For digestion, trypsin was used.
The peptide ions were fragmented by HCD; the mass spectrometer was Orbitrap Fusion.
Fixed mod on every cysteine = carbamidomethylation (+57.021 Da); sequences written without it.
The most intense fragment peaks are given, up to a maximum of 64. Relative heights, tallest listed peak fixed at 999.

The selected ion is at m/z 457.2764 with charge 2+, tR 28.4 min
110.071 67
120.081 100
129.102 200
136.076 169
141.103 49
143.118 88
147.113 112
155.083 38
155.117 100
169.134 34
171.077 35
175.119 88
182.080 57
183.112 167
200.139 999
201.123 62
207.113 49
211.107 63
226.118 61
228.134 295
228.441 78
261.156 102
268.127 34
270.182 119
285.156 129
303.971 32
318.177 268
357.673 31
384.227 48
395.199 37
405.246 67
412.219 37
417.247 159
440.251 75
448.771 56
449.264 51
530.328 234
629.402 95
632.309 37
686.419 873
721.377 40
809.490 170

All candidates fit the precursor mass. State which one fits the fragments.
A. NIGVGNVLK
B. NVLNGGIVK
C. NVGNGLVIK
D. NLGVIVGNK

Candidate D, NLGVIVGNK.

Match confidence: very strong
Peak annotations:
129.102  y1-H2O
147.113  y1
200.139  a2
211.107  b2-NH3
228.134  b2
261.156  y2
268.127  b3-NH3
270.182  LGV internal
285.156  b3
318.177  y3
384.227  b4
417.247  y4
448.771  precursor-NH3++
530.328  y5
629.402  y6
686.419  y7